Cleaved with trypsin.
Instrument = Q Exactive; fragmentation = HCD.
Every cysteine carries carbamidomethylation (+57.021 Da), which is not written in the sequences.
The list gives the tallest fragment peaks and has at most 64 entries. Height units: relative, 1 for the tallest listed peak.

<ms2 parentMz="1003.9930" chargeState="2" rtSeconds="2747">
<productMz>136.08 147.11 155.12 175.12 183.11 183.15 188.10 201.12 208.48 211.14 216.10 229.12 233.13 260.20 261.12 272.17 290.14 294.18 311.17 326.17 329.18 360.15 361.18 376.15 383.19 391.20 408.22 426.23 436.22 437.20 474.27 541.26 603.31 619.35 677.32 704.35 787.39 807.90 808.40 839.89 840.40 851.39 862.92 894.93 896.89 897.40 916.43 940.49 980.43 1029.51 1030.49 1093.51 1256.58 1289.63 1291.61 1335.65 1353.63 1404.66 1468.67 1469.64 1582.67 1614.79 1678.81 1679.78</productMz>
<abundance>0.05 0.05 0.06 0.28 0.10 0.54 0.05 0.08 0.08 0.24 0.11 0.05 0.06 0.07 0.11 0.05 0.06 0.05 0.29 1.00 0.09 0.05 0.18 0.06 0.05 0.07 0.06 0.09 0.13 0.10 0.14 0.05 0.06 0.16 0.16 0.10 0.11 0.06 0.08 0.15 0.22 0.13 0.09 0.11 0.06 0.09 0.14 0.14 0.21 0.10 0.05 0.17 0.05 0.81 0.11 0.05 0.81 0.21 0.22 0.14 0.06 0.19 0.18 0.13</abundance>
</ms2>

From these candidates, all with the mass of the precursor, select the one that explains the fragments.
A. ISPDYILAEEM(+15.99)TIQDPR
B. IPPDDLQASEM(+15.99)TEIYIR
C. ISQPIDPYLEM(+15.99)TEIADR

ISQPIDPYLEM(+15.99)TEIADR, option C. Count the b and y ions that match: 3 for A, 2 for B and 17 for C.

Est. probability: 0.99
Matched peaks:
* 326.17 = int. PID
* 1289.63 = y11-CH4SO
* 1353.63 = y11
* 183.15 = int. PI-CO
* 311.17 = b3-H2O
* 175.12 = y1
* 211.14 = int. PI
* 1404.66 = b12
* 980.43 = y8
* 1614.79 = y14-CH4SO
* 361.18 = y3
* 1093.51 = y9
* 677.32 = y11++
* 839.89 = y14++
* 474.27 = y4
* 916.43 = y8-CH4SO
* 851.39 = y7
* 216.10 = int. SQ
* 261.12 = int. PY
* 894.93 = y15-H2O++
* 787.39 = y7-CH4SO
* 183.11 = b2-H2O
* 1029.51 = y9-CH4SO
* 704.35 = y6
* 329.18 = b3
* 426.23 = b4
* 201.12 = b2
* 808.40 = y14-CH4SO++ iso1
* 233.13 = int. PY-CO
* 376.15 = int. DPY
* 290.14 = y2
* 408.22 = b4-H2O
* 807.90 = y14-CH4SO++
* 603.31 = y5
* 136.08 = imm(Y)
* 229.12 = int. ID
* 188.10 = int. SQ-CO
* 1256.58 = y10